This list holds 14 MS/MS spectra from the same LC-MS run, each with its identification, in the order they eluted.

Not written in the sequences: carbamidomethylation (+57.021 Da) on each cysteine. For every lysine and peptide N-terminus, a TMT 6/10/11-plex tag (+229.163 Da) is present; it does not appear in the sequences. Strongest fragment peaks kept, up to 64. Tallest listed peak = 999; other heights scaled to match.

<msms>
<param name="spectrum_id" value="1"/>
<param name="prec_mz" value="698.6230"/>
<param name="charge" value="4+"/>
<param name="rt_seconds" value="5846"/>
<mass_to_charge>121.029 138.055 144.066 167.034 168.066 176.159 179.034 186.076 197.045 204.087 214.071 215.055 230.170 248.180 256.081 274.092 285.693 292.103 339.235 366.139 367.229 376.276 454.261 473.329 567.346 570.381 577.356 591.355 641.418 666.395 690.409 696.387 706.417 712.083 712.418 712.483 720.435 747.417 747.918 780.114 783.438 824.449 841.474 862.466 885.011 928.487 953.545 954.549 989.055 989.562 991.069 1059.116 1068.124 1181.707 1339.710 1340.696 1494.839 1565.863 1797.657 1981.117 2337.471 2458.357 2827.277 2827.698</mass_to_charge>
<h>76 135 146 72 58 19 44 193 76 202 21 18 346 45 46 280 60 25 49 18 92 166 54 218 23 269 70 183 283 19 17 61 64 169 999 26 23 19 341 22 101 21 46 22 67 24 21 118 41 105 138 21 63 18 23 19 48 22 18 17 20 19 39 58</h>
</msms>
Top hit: HSLEQKPTDAPPK plus O-linked sugar of composition HexNAc1Hex1NeuAc1 (+656.228 Da), site not determined, fairly high, 90%
What each peak is:
mz,ion
138.055,ox HexNAc fragment
144.066,ox HexNAc fragment
168.066,ox HexNAc-2H2O
186.076,ox HexNAc-H2O
204.087,ox HexNAc
230.170,whole tag
274.092,ox NeuAc-H2O
285.693,y3++
292.103,ox NeuAc
339.235,a1+
366.139,ox HexHexNAc
367.229,b1+
376.276,y1+
454.261,b2+
473.329,y2+
567.346,b3+
570.381,y3+
591.355,b6++
641.418,y4+
690.409,b8++
696.387,b4+
712.418,Y0+++
720.435,y9++
747.918,b9++
780.114,Y1+++
783.438,b10++
824.449,b5+
885.011,y12++
954.549,y7+
1068.124,Y0++
1181.707,b6+
1494.839,b9+
1565.863,b10+

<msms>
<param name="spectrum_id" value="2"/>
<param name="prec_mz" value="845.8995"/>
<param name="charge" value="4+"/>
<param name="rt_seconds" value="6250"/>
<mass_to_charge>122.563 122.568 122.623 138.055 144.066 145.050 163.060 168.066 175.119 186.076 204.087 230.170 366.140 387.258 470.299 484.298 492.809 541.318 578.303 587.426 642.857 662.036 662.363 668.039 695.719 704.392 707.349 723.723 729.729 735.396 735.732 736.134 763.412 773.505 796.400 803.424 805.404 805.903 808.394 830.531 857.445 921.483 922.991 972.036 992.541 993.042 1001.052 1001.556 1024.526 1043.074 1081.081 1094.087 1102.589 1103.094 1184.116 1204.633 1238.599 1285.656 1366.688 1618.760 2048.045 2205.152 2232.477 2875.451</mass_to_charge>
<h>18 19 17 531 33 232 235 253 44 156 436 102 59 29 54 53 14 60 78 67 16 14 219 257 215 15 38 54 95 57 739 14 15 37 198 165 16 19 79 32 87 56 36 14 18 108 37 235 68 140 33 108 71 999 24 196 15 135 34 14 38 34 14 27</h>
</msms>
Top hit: KWGHN[+1378.4757]ITEFQQR, fairly high, 90%
Formula: C137[13C]8H228N26[15N]2O63
Explained intensity: 68%
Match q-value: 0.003
Protein match: ERO1-like protein alpha (ERO1A, Q96HE7)
What each peak is:
mz,ion
138.055,ox HexNAc fragment
144.066,ox HexNAc fragment
168.066,ox HexNAc-2H2O
175.119,y1+
186.076,ox HexNAc-H2O
204.087,ox HexNAc
230.170,whole tag
366.140,ox HexHexNAc
387.258,b2++
484.298,b4++
541.318,b5++
578.303,y4+
587.426,b1+
668.039,Y0+++
704.392,b8-NH3++
707.349,y5+
735.732,Y1+++
773.505,b2+
803.424,Y2+++
808.394,y6+
830.531,b3+
857.445,Y3+++
921.483,y7+
1001.556,Y0++
1103.094,Y1++
1204.633,Y2++
1285.656,Y3++
1366.688,Y4++

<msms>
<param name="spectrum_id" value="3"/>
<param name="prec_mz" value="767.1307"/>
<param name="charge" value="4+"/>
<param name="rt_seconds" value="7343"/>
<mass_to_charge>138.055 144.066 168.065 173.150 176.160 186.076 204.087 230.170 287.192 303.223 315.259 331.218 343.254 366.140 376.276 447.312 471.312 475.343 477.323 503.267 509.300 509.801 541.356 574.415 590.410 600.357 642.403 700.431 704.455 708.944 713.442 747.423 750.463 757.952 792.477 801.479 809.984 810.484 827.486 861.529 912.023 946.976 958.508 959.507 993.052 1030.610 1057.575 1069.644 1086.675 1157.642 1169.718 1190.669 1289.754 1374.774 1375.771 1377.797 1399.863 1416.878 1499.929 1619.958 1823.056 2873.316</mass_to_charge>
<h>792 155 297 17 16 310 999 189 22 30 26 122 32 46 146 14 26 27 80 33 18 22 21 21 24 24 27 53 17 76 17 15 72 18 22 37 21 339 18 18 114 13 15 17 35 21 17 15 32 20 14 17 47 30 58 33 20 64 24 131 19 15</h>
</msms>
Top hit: TPLTANITK, glycosylated (about 1648 Da of glycan, composition uncertain), taking the precursor as the M+1 isotope peak, fairly high, 90%
What each peak is:
mz,ion
138.055,ox HexNAc fragment
144.066,ox HexNAc fragment
168.065,ox HexNAc-2H2O
186.076,ox HexNAc-H2O
204.087,ox HexNAc
230.170,whole tag
287.192,y3-NH3++
303.223,a1+
331.218,b1+
366.140,ox HexHexNAc
376.276,y1+
477.323,y2+
541.356,b3+
590.410,y3+
642.403,b4+
704.455,y4+
708.944,Y0++
713.442,b5+
810.484,Y1++
827.486,b6+
912.023,Y2++
993.052,Y3++
1069.644,y8-NH3+
1086.675,y8+
1416.878,Y0+
1619.958,Y1+
1823.056,Y2+

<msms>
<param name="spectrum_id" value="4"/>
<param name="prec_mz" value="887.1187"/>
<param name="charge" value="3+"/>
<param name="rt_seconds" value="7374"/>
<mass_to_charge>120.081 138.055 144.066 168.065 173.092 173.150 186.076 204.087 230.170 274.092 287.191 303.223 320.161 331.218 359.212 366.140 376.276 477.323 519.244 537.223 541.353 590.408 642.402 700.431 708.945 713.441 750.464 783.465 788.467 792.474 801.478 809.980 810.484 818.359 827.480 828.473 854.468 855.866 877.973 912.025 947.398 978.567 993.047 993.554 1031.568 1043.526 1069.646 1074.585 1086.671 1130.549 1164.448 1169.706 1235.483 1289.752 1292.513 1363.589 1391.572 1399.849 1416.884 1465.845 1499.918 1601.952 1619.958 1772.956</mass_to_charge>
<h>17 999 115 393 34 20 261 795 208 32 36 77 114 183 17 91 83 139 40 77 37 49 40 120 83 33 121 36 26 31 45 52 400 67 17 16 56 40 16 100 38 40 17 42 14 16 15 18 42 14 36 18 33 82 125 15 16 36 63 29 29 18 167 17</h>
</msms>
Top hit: TPLTANITK carrying about 1241 Da of N-glycan of unsettled composition, taking the precursor as the M+1 isotope peak, fairly high, 90%
What each peak is:
mz,ion
138.055,ox HexNAc fragment
144.066,ox HexNAc fragment
168.065,ox HexNAc-2H2O
173.092,int TA
186.076,ox HexNAc-H2O
204.087,ox HexNAc
230.170,whole tag
287.191,y3-NH3++
303.223,a1+
331.218,b1+
366.140,ox HexHexNAc
376.276,y1+
477.323,y2+
541.353,b3+
590.408,y3+
642.402,b4+
708.945,Y0++
713.441,b5+
810.484,Y1++
827.480,b6+
912.025,Y2++
993.047,Y3++
1069.646,y8-NH3+
1086.671,y8+
1416.884,Y0+
1619.958,Y1+

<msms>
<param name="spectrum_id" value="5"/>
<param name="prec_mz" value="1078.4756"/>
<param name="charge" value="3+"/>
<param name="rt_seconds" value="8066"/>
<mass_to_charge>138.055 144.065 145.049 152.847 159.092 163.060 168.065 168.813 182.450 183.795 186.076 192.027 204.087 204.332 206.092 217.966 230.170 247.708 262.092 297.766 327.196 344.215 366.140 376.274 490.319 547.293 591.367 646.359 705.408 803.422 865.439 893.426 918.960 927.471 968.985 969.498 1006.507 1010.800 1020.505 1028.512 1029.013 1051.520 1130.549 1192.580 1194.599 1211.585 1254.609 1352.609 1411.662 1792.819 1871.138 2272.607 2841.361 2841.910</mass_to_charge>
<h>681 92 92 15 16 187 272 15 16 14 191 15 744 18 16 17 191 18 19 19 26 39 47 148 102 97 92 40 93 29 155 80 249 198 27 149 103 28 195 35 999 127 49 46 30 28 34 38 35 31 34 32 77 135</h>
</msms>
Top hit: N[+1378.4757]VSCLWCNTNK selected as M+1, fairly high, 90%
Formula: C125[13C]8H216N22[15N]2O63S2
Explained intensity: 69%
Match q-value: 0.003
Protein match: Pituitary tumor-transforming gene 1 protein-interacting protein (PTTG1IP, P53801)
What each peak is:
mz,ion
138.055,ox HexNAc fragment
144.065,ox HexNAc fragment
159.092,imm W
168.065,ox HexNAc-2H2O
186.076,ox HexNAc-H2O
204.087,ox HexNAc
230.170,whole tag
344.215,b1+
366.140,ox HexHexNAc
376.274,y1+
490.319,y2+
591.367,y3+
705.408,y4+
803.422,b5+
865.439,y5+
927.471,Y0++
1029.013,Y1++
1051.520,y6+
1130.549,Y2++
1211.585,Y3++
1411.662,y9+

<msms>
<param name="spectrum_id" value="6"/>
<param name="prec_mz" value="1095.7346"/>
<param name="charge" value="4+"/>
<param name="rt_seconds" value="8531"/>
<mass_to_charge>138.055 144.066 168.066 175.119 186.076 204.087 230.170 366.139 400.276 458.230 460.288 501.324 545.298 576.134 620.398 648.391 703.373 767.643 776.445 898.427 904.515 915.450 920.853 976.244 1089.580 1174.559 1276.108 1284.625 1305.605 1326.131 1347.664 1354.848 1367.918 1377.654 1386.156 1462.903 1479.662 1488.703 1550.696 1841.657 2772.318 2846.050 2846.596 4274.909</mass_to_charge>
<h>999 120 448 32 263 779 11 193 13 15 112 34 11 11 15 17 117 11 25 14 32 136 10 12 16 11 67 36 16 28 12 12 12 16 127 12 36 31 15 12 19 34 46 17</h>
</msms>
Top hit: GLTFQQNASSMCVPDQDTAIR plus an N-glycan near 1810 Da; its composition is open, taking the precursor as the M+2 isotope peak, fairly high, 90%
What each peak is:
mz,ion
138.055,ox HexNAc fragment
144.066,ox HexNAc fragment
168.066,ox HexNAc-2H2O
175.119,y1+
186.076,ox HexNAc-H2O
204.087,ox HexNAc
230.170,whole tag
366.139,ox HexHexNAc
400.276,b2+
458.230,y8++
460.288,y4+
501.324,b3+
620.398,a4+
648.391,b4+
703.373,y6+
776.445,b5+
898.427,y8-NH3+
904.515,b6+
915.450,y8+
1089.580,b8+
1174.559,y10+
1284.625,Y0++
1305.605,y11+
1377.654,b11-NH3+
1386.156,Y1++
1479.662,y13+
1550.696,y14+

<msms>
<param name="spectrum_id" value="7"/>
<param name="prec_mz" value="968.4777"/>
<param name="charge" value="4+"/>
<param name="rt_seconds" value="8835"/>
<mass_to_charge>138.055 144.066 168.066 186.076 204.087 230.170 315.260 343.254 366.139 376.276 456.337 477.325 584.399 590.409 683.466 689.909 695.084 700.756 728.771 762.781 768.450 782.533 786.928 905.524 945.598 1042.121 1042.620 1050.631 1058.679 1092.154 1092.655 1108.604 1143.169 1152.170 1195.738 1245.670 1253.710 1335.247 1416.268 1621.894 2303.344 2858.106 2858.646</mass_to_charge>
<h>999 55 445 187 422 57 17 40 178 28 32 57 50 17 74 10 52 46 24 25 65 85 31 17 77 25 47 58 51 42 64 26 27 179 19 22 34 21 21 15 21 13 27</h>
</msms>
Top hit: LLQVVYLHSNNITK carrying about 1769 Da of N-glycan of unsettled composition, taking the precursor as the M+2 isotope peak, fairly high, 90%
What each peak is:
mz,ion
138.055,ox HexNAc fragment
144.066,ox HexNAc fragment
168.066,ox HexNAc-2H2O
186.076,ox HexNAc-H2O
204.087,ox HexNAc
230.170,whole tag
315.260,a1+
343.254,b1+
366.139,ox HexHexNAc
376.276,y1+
456.337,b2+
477.325,y2+
584.399,b3+
590.409,y3+
683.466,b4+
689.909,b10-H2O++
700.756,Y0+++
768.450,Y1+++
782.533,b5+
905.524,y6+
945.598,b6+
1050.631,Y0++
1058.679,b7+
1152.170,Y1++
1195.738,b8+
1253.710,Y2++
2303.344,Y1+

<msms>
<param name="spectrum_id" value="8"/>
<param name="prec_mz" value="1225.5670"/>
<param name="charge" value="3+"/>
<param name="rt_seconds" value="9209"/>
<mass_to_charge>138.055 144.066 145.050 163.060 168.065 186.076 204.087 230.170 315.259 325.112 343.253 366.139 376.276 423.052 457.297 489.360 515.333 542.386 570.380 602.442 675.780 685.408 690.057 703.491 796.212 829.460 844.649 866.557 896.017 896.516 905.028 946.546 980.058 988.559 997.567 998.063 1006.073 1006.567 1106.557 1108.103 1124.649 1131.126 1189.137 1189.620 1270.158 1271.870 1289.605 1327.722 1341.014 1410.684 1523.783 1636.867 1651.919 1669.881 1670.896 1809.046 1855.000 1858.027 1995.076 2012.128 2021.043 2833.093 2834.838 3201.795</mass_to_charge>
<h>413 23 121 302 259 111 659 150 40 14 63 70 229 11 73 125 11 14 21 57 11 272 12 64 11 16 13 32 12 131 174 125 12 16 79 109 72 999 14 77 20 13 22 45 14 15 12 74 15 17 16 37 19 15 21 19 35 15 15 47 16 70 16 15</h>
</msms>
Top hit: LNLDGSN[+1864.6342]YTLLK selected as M+1, fairly high, 90%
Formula: C146[13C]8H255N19[15N]2O79
Explained intensity: 73%
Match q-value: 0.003
Protein match: Prolow-density lipoprotein receptor-related protein 1 (LRP1, Q07954)
What each peak is:
mz,ion
138.055,ox HexNAc fragment
144.066,ox HexNAc fragment
168.065,ox HexNAc-2H2O
186.076,ox HexNAc-H2O
204.087,ox HexNAc
230.170,whole tag
315.259,a1+
343.253,b1+
366.139,ox HexHexNAc
376.276,y1+
457.297,b2+
489.360,y2+
542.386,a3+
570.380,b3+
602.442,y3+
685.408,b4+
703.491,y4+
829.460,b6+
866.557,y5+
905.028,Y0++
1006.567,Y1++
1106.557,b8+
1108.103,Y2++
1124.649,y8+
1189.137,Y3++
1270.158,Y4++
1809.046,Y0+
2012.128,Y1+

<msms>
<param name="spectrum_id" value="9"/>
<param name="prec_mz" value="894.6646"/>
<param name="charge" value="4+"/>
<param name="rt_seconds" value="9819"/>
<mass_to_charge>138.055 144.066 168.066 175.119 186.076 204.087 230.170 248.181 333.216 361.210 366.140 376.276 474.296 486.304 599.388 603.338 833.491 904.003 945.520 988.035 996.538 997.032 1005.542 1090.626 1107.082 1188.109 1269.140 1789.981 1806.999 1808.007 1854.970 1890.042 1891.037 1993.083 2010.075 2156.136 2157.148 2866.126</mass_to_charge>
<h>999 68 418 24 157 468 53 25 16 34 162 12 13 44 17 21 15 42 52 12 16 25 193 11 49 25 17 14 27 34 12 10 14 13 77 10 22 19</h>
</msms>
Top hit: MIEN[+1768.6395]GSLSFLPTLR, fairly high, 90%
Formula: C146[13C]4H248N23[15N]O72S
Explained intensity: 93%
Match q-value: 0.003
Protein match: Biglycan (BGN, P21810)
What each peak is:
mz,ion
138.055,ox HexNAc fragment
144.066,ox HexNAc fragment
168.066,ox HexNAc-2H2O
175.119,y1+
186.076,ox HexNAc-H2O
204.087,ox HexNAc
230.170,whole tag
333.216,a1+
361.210,b1+
366.140,ox HexHexNAc
474.296,b2+
486.304,y4+
599.388,y5+
603.338,b3+
833.491,y7+
904.003,Y0++
1005.542,Y1++
1090.626,y10+
1107.082,Y2++
1188.109,Y3++
1269.140,Y4++
1806.999,Y0+
1808.007,Y0+ 13C
2010.075,Y1+
2156.136,Y1+Fuc+
2157.148,Y1+Fuc+ 13C

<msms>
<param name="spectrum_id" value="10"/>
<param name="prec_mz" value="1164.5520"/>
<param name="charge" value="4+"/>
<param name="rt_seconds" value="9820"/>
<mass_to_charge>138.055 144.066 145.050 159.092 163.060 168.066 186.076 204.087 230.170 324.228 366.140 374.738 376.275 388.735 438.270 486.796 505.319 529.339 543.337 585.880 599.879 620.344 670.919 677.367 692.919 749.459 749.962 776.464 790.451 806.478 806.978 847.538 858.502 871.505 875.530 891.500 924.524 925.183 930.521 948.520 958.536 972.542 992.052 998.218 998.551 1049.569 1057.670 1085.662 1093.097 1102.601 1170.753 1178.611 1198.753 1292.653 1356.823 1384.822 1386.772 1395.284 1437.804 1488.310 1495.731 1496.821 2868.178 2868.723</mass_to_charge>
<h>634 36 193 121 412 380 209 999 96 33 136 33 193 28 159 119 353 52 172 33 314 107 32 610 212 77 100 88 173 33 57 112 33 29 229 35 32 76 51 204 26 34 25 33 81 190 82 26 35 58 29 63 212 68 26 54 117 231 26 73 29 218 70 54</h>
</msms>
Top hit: RNYIVPILWLN[+1864.6342]ETGTIGDEK selected as M+1, fairly high, 90%
Formula: C192[13C]8H323N31[15N]2O91
Explained intensity: 83%
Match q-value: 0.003
Protein match: Platelet glycoprotein 4 (CD36, P16671)
What each peak is:
mz,ion
138.055,ox HexNAc fragment
144.066,ox HexNAc fragment
159.092,imm W
168.066,ox HexNAc-2H2O
186.076,ox HexNAc-H2O
204.087,ox HexNAc
230.170,whole tag
324.228,int PIL
366.140,ox HexHexNAc
376.275,y1+
388.735,b4++
438.270,b5++
486.796,b6++
505.319,y2+
543.337,b7++
599.879,b8++
620.344,y3+
677.367,y4+
692.919,b9++
749.459,b10++
749.962,b10++ 13C
776.464,b4+
790.451,y5+
806.478,b11++
806.978,b11++ 13C
847.538,a5+
858.502,b5-NH3+
875.530,b5+
891.500,y6+
948.520,y7+
992.052,b15-NH3++
998.218,Y1+++
998.551,y16-H2O++
1049.569,y8+
1057.670,a7+
1085.662,b7+
1170.753,a8+
1178.611,y9+
1198.753,b8+
1292.653,y10+
1384.822,b9+
1395.284,Y0++
1496.821,Y1++

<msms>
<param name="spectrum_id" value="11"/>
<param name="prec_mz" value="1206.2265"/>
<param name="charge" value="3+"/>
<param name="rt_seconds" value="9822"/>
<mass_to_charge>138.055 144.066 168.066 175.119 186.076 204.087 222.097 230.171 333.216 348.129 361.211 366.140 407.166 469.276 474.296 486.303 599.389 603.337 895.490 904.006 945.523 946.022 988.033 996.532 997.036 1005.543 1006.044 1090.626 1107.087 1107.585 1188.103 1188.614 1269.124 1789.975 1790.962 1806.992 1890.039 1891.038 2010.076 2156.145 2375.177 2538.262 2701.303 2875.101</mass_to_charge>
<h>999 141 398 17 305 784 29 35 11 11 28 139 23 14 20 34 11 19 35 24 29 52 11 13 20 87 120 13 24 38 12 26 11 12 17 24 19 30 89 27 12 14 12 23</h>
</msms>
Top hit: MIEN[+1809.6661]GSLSFLPTLR, fairly high, 90%
Formula: C148[13C]4H251N24[15N]O72S
Explained intensity: 90%
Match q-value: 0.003
Protein match: Biglycan (BGN, P21810)
What each peak is:
mz,ion
138.055,ox HexNAc fragment
144.066,ox HexNAc fragment
168.066,ox HexNAc-2H2O
175.119,y1+
186.076,ox HexNAc-H2O
204.087,ox HexNAc
230.171,whole tag
333.216,a1+
361.211,b1+
366.140,ox HexHexNAc
469.276,y4-NH3+
474.296,b2+
486.303,y4+
599.389,y5+
603.337,b3+
904.006,Y0++
1005.543,Y1++
1006.044,Y1++ 13C
1090.626,y10+
1107.087,Y2++
1107.585,Y2++ 13C
1188.103,Y3++
1188.614,Y3++ 13C
1806.992,Y0+
2010.076,Y1+
2156.145,Y1+Fuc+

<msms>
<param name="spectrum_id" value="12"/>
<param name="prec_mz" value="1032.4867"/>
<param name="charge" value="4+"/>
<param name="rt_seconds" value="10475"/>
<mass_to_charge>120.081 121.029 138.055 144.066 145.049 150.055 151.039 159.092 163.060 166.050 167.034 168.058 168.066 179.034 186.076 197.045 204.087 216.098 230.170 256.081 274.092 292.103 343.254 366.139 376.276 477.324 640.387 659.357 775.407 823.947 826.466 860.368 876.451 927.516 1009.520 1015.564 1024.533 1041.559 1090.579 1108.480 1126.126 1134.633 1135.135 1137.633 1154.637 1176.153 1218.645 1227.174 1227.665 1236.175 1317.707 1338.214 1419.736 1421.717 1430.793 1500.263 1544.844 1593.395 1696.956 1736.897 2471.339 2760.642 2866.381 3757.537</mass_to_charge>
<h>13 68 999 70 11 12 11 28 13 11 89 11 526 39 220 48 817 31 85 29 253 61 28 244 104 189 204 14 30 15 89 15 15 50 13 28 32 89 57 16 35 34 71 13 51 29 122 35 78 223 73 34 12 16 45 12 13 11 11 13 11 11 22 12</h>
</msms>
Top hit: LNDTTLQVLNTWYTK, glycosylated (about 1858 Da of glycan, composition uncertain), taking the precursor as the M+1 isotope peak, fairly high, 90%
What each peak is:
mz,ion
138.055,ox HexNAc fragment
144.066,ox HexNAc fragment
159.092,imm W
168.066,ox HexNAc-2H2O
186.076,ox HexNAc-H2O
204.087,ox HexNAc
216.098,int NT
230.170,whole tag
343.254,b1+
366.139,ox HexHexNAc
376.276,y1+
477.324,y2+
640.387,y3+
826.466,y4+
927.516,y5+
1015.564,b7+
1024.533,y6-NH3+
1041.559,y6+
1134.633,Y0++
1135.135,Y0++ 13C
1154.637,y7+
1236.175,Y1++
1696.956,y12+
2471.339,Y1+

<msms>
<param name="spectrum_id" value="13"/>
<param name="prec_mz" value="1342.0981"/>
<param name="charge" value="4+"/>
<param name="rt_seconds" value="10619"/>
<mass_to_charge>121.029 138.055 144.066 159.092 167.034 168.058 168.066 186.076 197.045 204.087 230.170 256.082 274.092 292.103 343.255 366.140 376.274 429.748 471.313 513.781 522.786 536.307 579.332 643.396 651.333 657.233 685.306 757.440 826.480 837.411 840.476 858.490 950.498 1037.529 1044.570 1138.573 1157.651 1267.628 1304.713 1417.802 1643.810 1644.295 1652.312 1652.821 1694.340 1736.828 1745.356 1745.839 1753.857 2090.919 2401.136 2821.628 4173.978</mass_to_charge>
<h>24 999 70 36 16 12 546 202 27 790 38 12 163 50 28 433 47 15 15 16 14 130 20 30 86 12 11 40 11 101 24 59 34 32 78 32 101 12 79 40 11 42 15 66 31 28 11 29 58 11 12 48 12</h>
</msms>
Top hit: IQATNTWLFLSSCNGNETSLWDCK with an N-glycan of about 2061 Da, composition not settled, taking the precursor as the M+1 isotope peak, fairly high, 90%
What each peak is:
mz,ion
138.055,ox HexNAc fragment
144.066,ox HexNAc fragment
159.092,imm W
168.066,ox HexNAc-2H2O
186.076,ox HexNAc-H2O
204.087,ox HexNAc
230.170,whole tag
343.255,b1+
366.140,ox HexHexNAc
376.274,y1+
471.313,b2+
536.307,y2+
643.396,b4+
651.333,y3+
757.440,b5+
837.411,y4+
840.476,b6-H2O+
858.490,b6+
950.498,y5+
1037.529,y6+
1044.570,b7+
1138.573,y7+
1157.651,b8+
1267.628,y8+
1304.713,b9+
1417.802,b10+
1652.312,Y0++
1753.857,Y1++

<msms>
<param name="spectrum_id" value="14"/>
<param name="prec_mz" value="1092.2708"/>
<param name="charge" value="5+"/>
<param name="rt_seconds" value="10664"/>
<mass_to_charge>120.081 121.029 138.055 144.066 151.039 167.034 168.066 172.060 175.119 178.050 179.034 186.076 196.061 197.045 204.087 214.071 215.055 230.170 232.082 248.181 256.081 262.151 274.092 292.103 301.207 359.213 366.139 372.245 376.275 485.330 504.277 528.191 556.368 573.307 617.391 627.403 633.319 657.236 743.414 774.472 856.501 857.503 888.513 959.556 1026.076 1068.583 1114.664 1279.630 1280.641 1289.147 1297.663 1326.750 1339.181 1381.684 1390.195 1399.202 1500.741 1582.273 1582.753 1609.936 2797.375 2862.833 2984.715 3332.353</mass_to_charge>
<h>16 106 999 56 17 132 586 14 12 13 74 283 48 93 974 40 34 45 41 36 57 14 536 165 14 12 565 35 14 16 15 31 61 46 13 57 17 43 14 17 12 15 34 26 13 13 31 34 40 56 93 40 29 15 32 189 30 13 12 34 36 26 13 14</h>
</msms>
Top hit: AALAAFNAQNN[+2861.0001]GSNFQLEEISR selected as M+2, fairly high, 90%
Formula: C218[13C]4H353N40[15N]O116
Explained intensity: 80%
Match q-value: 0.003
Protein match: Alpha-2-HS-glycoprotein (AHSG, P02765)
What each peak is:
mz,ion
120.081,imm F
138.055,ox HexNAc fragment
144.066,ox HexNAc fragment
168.066,ox HexNAc-2H2O
175.119,y1+
186.076,ox HexNAc-H2O
204.087,ox HexNAc
230.170,whole tag
262.151,y2+
274.092,ox NeuAc-H2O
292.103,ox NeuAc
301.207,b1+
366.139,ox HexHexNAc
372.245,b2+
485.330,b3+
504.277,y4+
528.191,ox Hex2HexNAc
556.368,b4+
627.403,b5+
633.319,y5+
657.236,ox HexHexNAcNeuAc
774.472,b6+
888.513,b7+
959.556,b8+
1279.630,y11+
1280.641,y11+ 13C
1399.202,Y1++
1500.741,Y2++
2797.375,Y1+

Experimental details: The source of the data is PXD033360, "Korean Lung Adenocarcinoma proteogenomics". Biological source: Homo sapiens. Sample conditions: material: lung tissue; clinical group: never-smoker lung adenocarcinoma without EGFR or ALK alteration; extract: tryptic peptides, high-pH reversed-phase fraction, global proteome; fraction: 10. Proteolytic enzyme: trypsin. These are HCD spectra acquired on Q Exactive.